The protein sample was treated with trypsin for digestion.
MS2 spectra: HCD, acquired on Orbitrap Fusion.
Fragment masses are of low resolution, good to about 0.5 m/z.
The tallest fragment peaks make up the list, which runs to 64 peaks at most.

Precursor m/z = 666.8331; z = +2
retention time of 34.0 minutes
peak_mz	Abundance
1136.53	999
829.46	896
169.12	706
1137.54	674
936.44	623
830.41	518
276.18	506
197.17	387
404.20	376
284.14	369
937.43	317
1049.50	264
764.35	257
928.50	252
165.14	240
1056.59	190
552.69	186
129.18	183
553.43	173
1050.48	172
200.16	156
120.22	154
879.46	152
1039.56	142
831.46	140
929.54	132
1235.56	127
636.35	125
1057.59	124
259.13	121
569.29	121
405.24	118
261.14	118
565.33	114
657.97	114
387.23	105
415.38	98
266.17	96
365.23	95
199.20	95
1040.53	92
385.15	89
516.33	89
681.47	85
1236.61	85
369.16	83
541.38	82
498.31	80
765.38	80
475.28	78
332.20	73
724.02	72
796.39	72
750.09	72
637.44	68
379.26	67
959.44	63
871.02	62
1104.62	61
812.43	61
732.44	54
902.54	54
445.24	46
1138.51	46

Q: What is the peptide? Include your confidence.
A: PVSLGDQASISCR, probability 99%

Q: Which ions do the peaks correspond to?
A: 365.23 y3, 565.33 y5, 636.35 y6, 764.35 y7, 879.46 y8, 936.44 y9, 1049.50 y10, 1136.53 y11, 1235.56 y12, 197.17 b2, 284.14 b3, 569.29 b6, 261.14 y2-NH3, 266.17 b3-H2O, 379.26 b4-H2O, 169.12 a2, 369.16 a4, 657.97 precursor-H2O²⁺, 637.44 y6 isotope, 765.38 y7 isotope, 937.43 y9 isotope, 1050.48 y10 isotope, 1137.54 y11 isotope, 1236.61 y12 isotope